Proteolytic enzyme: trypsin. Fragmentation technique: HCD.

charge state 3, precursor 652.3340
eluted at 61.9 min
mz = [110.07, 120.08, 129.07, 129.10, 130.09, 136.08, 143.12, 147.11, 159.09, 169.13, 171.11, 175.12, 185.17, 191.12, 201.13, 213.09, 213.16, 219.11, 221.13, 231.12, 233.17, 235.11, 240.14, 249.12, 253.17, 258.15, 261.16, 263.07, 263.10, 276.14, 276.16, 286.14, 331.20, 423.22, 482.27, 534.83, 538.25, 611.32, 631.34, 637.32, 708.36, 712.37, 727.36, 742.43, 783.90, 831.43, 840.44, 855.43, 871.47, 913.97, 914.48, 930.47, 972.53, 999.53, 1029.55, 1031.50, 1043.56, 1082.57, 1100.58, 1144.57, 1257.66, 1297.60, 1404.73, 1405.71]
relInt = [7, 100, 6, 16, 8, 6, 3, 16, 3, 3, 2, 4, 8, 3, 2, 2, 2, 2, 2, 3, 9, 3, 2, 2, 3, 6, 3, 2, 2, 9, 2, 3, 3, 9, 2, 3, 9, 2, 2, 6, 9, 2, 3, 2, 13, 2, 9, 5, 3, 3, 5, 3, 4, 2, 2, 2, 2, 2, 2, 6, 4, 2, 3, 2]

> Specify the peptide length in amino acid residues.
Residues: 17.

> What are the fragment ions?
imm F = 120.08 | b2 = 129.07 | y1-H2O = 129.10 | y1-NH3 = 130.09 | AV-CO internal = 143.12 | y1 = 147.11 | AV internal = 171.11 | AF-CO internal = 191.12 | PD internal = 213.09 | AF internal = 219.11 | TF-CO internal = 221.13 | TF-H2O internal = 231.12 | FI-CO internal = 233.17 | TF internal = 249.12 | y2-H2O = 258.15 | FI internal = 261.16 | DF internal = 263.10 | b3 = 276.14 | AVD internal = 286.14 | y3 = 423.22 | LRPD internal = 482.27 | y4 = 538.25 | y5 = 637.32 | y6 = 708.36 | y12++ = 727.36 | y13++ = 783.90 | b15-H2O++ = 831.43 | y7 = 855.43 | y15++ = 913.97 | y15++ 13C = 914.48 | b9 = 999.53 | b10-H2O = 1082.57 | b10 = 1100.58 | y11 = 1297.60

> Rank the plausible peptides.
GAFILRPDETFAVDFEK 99%

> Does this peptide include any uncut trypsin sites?
Count: 0.